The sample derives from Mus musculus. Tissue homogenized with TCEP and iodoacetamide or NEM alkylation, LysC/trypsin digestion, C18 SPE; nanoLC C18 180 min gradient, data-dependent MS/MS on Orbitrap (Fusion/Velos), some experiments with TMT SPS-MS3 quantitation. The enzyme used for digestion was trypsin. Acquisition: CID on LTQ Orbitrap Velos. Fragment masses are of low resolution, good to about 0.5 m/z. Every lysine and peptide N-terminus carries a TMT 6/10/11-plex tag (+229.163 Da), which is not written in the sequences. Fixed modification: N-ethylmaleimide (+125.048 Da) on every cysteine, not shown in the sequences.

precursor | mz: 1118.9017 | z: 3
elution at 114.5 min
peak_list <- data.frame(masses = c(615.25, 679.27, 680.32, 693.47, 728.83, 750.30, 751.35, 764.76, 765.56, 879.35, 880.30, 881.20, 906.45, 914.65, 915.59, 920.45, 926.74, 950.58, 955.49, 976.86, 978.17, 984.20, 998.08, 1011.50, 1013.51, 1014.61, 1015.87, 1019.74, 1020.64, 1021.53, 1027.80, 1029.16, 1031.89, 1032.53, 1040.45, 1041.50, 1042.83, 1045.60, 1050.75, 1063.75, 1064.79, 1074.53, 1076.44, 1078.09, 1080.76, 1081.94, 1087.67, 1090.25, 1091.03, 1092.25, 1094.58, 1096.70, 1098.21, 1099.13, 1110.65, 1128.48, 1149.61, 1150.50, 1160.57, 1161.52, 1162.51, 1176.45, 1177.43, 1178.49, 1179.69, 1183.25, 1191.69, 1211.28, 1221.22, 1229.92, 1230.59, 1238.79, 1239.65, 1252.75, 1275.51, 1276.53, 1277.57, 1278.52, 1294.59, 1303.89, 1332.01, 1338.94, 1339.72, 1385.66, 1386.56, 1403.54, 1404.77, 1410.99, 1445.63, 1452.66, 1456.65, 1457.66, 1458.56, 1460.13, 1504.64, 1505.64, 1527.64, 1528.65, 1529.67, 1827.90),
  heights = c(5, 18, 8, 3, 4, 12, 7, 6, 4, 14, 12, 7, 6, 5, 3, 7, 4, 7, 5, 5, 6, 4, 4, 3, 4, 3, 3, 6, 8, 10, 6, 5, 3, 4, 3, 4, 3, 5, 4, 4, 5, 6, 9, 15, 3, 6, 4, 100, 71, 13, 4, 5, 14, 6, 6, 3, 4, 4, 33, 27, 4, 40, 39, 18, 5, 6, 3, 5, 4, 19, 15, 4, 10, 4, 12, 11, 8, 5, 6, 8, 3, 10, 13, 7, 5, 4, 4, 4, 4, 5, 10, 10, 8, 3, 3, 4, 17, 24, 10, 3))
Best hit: EEVPEEAFPGAAAPLLTQVPTVEAPEM(ox)MR
Confidence: 0.50
Other candidates: EEVPEEAFPGAAAPLLTQVPTVEAPEMM(ox)R - 0.45
Protein match: Bcl-2-like protein 13 (Bcl2l13, P59017); Position in protein: 310-338; Precursor neutral mass: 3353.683 Da
Assigned peaks under the best match:
| m/z | ion |
|---|---|
| 679.27 | y5 |
| 680.32 | y5 M+1 |
| 750.30 | y6 |
| 751.35 | y6 M+1 |
| 879.35 | y7 |
| 1013.51 | b7 |
| 1090.25 | b19(2+) |
| 1098.21 | y21(2+) |
| 1160.57 | b8 |
| 1161.52 | b8 M+1 |
| 1176.45 | y10 |
| 1239.65 | b9-H2O |
| 1275.51 | y11 |
| 1276.53 | y11 M+1 |
| 1338.94 | b24(2+) |
| 1403.54 | y12 |
| 1456.65 | b12 |
| 1457.66 | b12 M+1 |
| 1504.64 | y13 |
| 1505.64 | y13 M+1 |
| 1527.64 | b13 |
| 1827.90 | y16 |